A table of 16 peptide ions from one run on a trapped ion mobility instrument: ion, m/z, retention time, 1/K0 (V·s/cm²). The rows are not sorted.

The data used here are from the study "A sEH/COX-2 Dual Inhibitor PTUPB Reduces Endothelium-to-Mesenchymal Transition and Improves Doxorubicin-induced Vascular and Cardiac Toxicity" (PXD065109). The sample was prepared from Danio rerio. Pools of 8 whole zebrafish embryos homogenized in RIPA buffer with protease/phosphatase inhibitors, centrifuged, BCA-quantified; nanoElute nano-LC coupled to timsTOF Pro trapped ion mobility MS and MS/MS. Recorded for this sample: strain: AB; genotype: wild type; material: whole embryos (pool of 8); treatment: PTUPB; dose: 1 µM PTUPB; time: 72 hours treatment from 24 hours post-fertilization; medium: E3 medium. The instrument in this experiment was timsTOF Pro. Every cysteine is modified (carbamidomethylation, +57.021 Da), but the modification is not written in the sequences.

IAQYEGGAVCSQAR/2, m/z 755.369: 24.8 min, 1/K0 0.962
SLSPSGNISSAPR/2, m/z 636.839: 26.6 min, 1/K0 0.894
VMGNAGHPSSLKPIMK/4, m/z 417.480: 68.3 min, 1/K0 0.768
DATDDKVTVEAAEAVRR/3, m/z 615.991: 64.0 min, 1/K0 0.883
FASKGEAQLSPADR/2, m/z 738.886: 24.0 min, 1/K0 0.996
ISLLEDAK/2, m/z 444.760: 33.8 min, 1/K0 0.766
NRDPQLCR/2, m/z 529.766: 18.6 min, 1/K0 0.815
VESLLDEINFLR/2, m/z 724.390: 66.9 min, 1/K0 0.950
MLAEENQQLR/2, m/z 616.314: 26.2 min, 1/K0 0.866
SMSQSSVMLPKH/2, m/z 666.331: 27.8 min, 1/K0 0.920
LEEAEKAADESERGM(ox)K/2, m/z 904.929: 19.7 min, 1/K0 1.102
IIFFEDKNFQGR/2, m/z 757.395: 67.5 min, 1/K0 0.995
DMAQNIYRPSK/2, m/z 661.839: 26.7 min, 1/K0 0.919
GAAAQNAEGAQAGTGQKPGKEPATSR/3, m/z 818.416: 19.1 min, 1/K0 0.946
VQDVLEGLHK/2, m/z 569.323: 31.9 min, 1/K0 0.859
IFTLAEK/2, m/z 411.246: 32.8 min, 1/K0 0.735